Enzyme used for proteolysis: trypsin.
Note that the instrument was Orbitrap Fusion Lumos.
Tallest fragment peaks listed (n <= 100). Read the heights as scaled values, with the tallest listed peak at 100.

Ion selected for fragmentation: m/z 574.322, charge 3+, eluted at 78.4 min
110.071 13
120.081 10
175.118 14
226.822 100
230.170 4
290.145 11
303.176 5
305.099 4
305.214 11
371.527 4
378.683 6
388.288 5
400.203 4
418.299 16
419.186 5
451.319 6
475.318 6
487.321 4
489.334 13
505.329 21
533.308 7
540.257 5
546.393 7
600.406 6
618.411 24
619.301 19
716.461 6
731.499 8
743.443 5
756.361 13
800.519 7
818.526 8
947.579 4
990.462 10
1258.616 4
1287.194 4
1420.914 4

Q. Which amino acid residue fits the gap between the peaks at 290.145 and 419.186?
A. The spacing comes out at 129.041. That corresponds to glutamate (E), residue mass 129.043.

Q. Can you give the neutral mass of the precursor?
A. Multiplying (m/z − 1.00728) by 3 gives a neutral mass of 1719.944 Da.

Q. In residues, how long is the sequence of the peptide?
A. Peptide length = 12 residues.

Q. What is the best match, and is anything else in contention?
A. (+304.21)-LSIISFHSLEDR
Assignment confidence: firm, 99%

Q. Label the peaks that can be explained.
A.
* 110.071 = immonium H
* 120.081 = immonium F
* 175.118 = y1
* 290.145 = y2
* 305.214 = intact tag
* 378.683 = y6^2
* 418.299 = b1
* 419.186 = y3
* 487.321 = b2-18
* 505.329 = b2
* 600.406 = b3-18
* 618.411 = b3
* 619.301 = y5
* 731.499 = b4
* 756.361 = y6
* 800.519 = b5-18
* 818.526 = b5
* 947.579 = b6-18
* 990.462 = y8

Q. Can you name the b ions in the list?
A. b1, b2, b3, b4 and b5.

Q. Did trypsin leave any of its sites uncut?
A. None present.

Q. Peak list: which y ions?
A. y1, y2, y3, y5, y6 and y8.